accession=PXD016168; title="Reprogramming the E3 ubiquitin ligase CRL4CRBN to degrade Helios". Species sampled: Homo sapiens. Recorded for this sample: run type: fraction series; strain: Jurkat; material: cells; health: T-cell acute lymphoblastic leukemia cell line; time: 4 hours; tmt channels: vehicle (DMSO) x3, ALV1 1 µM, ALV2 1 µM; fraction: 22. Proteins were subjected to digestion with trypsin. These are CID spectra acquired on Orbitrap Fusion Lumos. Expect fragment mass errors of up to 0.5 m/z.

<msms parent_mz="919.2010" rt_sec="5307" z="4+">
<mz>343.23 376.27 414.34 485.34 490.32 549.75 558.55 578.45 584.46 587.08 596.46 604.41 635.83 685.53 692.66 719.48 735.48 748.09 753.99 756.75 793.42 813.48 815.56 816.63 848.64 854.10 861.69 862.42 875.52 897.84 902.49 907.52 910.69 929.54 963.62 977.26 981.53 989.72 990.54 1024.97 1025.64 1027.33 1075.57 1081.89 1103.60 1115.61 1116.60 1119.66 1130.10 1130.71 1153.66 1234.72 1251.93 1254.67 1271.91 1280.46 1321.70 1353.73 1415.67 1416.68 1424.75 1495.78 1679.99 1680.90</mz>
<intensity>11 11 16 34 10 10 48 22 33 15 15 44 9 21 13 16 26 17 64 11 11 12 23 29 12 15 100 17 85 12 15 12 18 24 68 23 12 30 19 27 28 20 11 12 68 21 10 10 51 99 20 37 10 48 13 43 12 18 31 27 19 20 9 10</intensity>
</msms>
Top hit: (+229.16)-QTNNQNWGS(+27.99)QPIAQQPLQGGDHSGNYGYK(+229.16)
Match probability: 0.40
Measured neutral mass: 3672.775 Da
Peak annotations:
m/z 376.27: y1
m/z 558.55: b7^2+
m/z 587.08: b8^2+
m/z 596.46: y3
m/z 692.66: y11^2+
m/z 753.99: y19^3+
m/z 815.56: b5
m/z 854.10: y22^3+
m/z 861.69: y14^2+
m/z 929.54: b6
m/z 977.26: b15^2+
m/z 989.72: y16^2+
m/z 1024.97: y17^2+
m/z 1081.89: y18^2+
m/z 1115.61: b7
m/z 1116.60: b7 M+1
m/z 1130.10: y19^2+
m/z 1251.93: y21^2+ or b21-H2O^2+
m/z 1280.46: y22^2+
m/z 1415.67: b10
m/z 1416.68: b10 M+1
m/z 1495.78: b11-NH3